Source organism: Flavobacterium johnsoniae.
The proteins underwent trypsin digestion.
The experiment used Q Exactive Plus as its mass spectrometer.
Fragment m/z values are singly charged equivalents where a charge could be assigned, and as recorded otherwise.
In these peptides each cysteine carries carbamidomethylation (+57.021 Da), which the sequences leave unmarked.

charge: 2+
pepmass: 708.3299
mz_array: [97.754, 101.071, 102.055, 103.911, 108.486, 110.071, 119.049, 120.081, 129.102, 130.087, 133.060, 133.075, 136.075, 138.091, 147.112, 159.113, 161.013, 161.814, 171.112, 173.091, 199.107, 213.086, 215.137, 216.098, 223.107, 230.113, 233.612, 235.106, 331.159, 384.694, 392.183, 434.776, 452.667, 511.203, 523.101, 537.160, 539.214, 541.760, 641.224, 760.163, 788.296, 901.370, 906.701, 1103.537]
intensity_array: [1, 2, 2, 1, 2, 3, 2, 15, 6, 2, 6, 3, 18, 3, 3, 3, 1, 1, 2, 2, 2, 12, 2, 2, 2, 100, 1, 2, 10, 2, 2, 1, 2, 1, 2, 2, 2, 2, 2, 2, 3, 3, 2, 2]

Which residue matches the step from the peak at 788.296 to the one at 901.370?
For a gap of 113.074, the match is leucine or isoleucine (L/I), with residue mass 113.084.

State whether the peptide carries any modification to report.
Reportable modification: yes; oxidation on M4.

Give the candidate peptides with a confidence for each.
FSQM[Oxidation]YDLLATPN (almost certain, 99%)

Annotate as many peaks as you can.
[(101.071, "imm. Q"), (120.081, "imm. F"), (133.060, "y1"), (136.075, "imm. Y"), (171.112, "TP-CO internal"), (173.091, "AT internal"), (199.107, "TP internal"), (213.086, "y2-NH3"), (216.098, "SQ internal"), (230.113, "y2"), (235.106, "b2"), (331.159, "y3"), (392.183, "YDL internal"), (539.214, "M[Oxidation]YDL internal"), (788.296, "b6"), (901.370, "b7")]

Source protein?
Peptidase M1 membrane alanine aminopeptidase domain-containing protein (SAMN05444388_101130, A0A1M5FVS1), residues 34 to 45 (other genes whose proteins hold it: 1).

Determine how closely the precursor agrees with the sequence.
With a calculated m/z of 708.3292, the error comes to +1.0 ppm.

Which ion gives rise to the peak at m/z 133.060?
m/z 133.060 is due to y1, that is, the last residue (N), charge 1+.